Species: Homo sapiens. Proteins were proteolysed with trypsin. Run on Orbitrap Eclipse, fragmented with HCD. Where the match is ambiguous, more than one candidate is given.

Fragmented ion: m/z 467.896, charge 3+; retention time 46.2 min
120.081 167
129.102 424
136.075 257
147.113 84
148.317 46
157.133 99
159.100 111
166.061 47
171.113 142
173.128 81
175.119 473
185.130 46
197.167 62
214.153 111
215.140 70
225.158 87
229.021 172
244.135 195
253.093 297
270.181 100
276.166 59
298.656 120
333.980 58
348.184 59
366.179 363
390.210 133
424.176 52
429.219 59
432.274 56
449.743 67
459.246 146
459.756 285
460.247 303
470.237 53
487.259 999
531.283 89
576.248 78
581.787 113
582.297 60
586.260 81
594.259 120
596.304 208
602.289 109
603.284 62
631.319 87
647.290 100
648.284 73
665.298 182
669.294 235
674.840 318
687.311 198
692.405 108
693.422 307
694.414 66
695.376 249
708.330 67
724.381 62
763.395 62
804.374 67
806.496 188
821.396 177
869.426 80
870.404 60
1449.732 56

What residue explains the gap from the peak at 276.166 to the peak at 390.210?
With a residue mass of 114.043, asparagine (N) matches the gap of 114.044.

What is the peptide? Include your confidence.
DHLYGTLDPNTR, probability 0.99

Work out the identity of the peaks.
imm Y	136.075
y1+	175.119
y4++	244.135
b2+	253.093
y2+	276.166
b3+	366.179
y3+	390.210
y4-NH3+	470.237
y4+	487.259
b5+	586.260
y5+	602.289
b6-H2O+	669.294
b6+	687.311

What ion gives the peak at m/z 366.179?
mz=366.179; ion=b3+; description=the first 3 residues (DHL), charge 1+